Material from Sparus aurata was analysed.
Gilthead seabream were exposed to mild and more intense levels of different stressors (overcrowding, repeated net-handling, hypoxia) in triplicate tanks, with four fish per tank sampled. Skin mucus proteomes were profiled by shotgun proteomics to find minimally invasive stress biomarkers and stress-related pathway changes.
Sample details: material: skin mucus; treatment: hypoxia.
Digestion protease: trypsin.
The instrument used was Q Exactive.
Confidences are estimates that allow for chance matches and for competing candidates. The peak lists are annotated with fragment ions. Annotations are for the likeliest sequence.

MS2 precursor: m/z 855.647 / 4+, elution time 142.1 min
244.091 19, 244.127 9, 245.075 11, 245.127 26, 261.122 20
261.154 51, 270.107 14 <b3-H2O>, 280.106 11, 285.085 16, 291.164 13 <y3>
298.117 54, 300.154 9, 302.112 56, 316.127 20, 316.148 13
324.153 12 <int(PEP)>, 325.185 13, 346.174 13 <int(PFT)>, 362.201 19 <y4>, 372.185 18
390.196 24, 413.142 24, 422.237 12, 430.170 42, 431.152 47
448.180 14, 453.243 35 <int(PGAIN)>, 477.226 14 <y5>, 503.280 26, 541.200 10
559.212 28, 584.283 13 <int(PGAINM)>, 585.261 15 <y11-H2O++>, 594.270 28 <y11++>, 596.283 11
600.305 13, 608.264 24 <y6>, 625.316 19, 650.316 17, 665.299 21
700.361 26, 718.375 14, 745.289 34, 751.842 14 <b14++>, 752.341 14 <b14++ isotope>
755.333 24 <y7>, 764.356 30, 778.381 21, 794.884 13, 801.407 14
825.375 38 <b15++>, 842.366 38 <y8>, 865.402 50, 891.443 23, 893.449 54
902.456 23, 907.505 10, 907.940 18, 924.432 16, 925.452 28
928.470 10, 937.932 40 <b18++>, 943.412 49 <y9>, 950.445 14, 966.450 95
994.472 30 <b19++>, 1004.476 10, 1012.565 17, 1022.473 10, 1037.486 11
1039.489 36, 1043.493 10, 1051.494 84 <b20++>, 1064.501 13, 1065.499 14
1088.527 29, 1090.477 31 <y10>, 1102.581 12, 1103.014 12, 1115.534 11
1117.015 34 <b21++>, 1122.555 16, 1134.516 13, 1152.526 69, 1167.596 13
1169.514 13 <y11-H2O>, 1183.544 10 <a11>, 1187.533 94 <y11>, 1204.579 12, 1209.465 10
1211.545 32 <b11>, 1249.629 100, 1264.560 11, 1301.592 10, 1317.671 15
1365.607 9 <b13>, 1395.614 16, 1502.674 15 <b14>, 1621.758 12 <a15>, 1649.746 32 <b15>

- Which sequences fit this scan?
  GTEPEPRDDTLPGHFPGAINMPFTSFMDASGK - 99%

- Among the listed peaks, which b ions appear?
  b11, b13, b14, b15, b18, b19, b20 and b21.